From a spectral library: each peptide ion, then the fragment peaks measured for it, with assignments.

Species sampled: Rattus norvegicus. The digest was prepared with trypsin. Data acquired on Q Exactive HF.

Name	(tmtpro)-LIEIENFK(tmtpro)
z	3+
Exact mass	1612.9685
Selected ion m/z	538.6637
[110.0712,39]
[120.0808,315] "immonium F"
[136.0757,39]
[184.0969,19]
[194.6475,16]
[195.0763,15]
[197.1284,39]
[215.1390,38] "int(IE-CO)"
[217.0971,15]
[226.0823,36] "int(EN-H2O)"
[230.1702,114]
[232.1770,20]
[233.1803,45]
[234.1237,39]
[243.1340,42] "int(IE)"
[244.0928,20] "int(EN)"
[305.2145,147] "cleaved tag"
[323.2249,16]
[328.1293,30]
[338.2030,15]
[339.6927,27]
[388.2881,81]
[390.3038,73] "a1+"
[418.2986,347] "b1+"
[440.2833,15]
[450.3172,19]
[451.3200,544] "y1+"
[468.2777,19]
[489.3359,16]
[503.3876,26] "a2+"
[520.3414,19]
[531.3826,342] "b2+"
[562.3160,50]
[564.4035,15]
[566.3471,17]
[576.3678,18]
[598.3884,211] "y2+"
[608.3728,23]
[632.4303,71] "a3+"
[659.4222,37]
[660.4254,999] "b3+"
[675.4000,49]
[677.3787,22]
[695.4047,99] "y3-NH3+"
[709.3508,19]
[712.4319,162] "y3+"
[723.3992,17]
[727.5035,19]
[745.5144,36] "a4+"
[746.4368,43]
[755.4990,17] "b4-H2O+"
[773.5093,216] "b4+"
[800.4481,15]
[806.4361,33]
[823.4620,20] "y4-H2O+"
[824.4478,109] "y4-NH3+"
[841.4732,45] "y4+"
[847.4839,22]
[852.4427,22]
[874.5556,15] "a5+"
[902.5519,116] "b5+"
[1016.5951,41] "b6+"
[1458.7725,17]
[1555.8182,18]
ID confidence: confident

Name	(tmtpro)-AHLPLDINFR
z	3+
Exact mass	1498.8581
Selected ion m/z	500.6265
[110.0712,440] "immonium H"
[158.0924,34] "y1-NH3+"
[166.0975,27]
[167.0815,183]
[175.1190,134] "y1+"
[183.1492,190] "int(LP-CO)"
[184.1080,92]
[201.1235,18]
[211.1441,50] "int(LP)"
[214.1009,110]
[215.0850,36]
[226.0824,38]
[232.1115,43]
[242.0959,59]
[243.0800,36]
[243.1614,193]
[244.0928,42]
[249.1453,48]
[303.1775,27]
[305.1610,33] "y2-NH3+"
[305.2146,25] "cleaved tag"
[313.7010,23] "b3++"
[322.1874,26] "y2+"
[326.1710,125] "int(PLD)"
[340.1979,25]
[341.1821,25]
[348.2568,82] "a1+"
[356.1386,45]
[357.1229,95]
[375.2484,35]
[376.2516,633] "b1+"
[383.2038,37]
[400.2303,197]
[411.2602,25]
[419.2038,40] "y3-NH3+"
[436.2304,44] "y3+"
[437.2513,23]
[439.2553,26] "int(LPLD)"
[479.2727,26]
[480.2555,73]
[485.1819,36]
[485.3156,212] "a2+"
[491.2323,41]
[491.7336,43]
[497.2832,640]
[512.3069,40]
[513.3105,999] "b2+"
[549.3145,330] "y4+"
[598.3999,93] "a3+"
[608.3154,48]
[626.3271,50]
[626.3943,97] "b3+"
[647.3140,25] "y5-NH3+"
[664.3414,432] "y5+"
[704.3484,35]
[723.3414,39]
[740.3688,264]
[751.3380,26]
[777.4254,400] "y6+"
[857.4519,42] "y7-NH3+"
[871.4088,59]
[874.4779,888] "y7+"
[964.4298,18]
[987.5627,33] "y8+"
ID confidence: confident